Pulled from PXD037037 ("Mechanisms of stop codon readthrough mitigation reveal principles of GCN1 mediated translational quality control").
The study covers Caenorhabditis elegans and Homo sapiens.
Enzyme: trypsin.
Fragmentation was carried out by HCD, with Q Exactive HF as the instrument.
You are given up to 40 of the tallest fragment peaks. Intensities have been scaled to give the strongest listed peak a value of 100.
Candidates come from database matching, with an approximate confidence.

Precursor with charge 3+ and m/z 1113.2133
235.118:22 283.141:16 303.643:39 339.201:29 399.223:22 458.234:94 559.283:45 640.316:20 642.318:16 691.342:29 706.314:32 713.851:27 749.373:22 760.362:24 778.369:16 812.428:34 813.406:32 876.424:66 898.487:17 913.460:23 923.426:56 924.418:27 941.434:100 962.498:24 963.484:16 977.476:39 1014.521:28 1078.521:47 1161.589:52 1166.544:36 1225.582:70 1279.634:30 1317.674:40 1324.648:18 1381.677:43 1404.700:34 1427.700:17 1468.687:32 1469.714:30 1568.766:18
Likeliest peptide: HPEDVLSYPQLFAAGMLSGVFTTGIM(ox)TPGER
Match confidence: near certain
Modified residues: oxidation on M26
Monoisotopic mass: 3336.6159 Da
Error: +0.7 ppm
Explained intensity: 83%
Bond coverage: 20 of 30
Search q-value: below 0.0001
Protein match: Mitochondrial carnitine/acylcarnitine carrier protein (SLC25A20, O43772)
Position in protein: 103-133
Residues whose order the peaks leave open: H1-P2, E3-L6, P9-Q10, M16-L17, G24-I25, P28-R31
Interpreted peaks: b2+ (235.118); int PQL (339.201); y4+ (458.234); y5+ (559.283); b11++ (640.316); y6-CH4SO+ (642.318); b6+ (691.342); y6+ (706.314); b12++ (713.851); b13++ (749.373); b7-H2O+ (760.362); b7+ (778.369); y8-CH4SO+ (812.428); b15++ (813.406); y8+ (876.424); b8-H2O+ (923.426); b8+ (941.434); y9+ (977.476); y10-CH4SO+ (1014.521); y10+ (1078.521); y11-CH4SO+ (1161.589); b10+ (1166.544); y11+ (1225.582); b11+ (1279.634); y13-CH4SO+ (1317.674); y12+ (1324.648); y13+ (1381.677); y14-CH4SO+ (1404.700); y14+ (1468.687); b14+ (1568.766)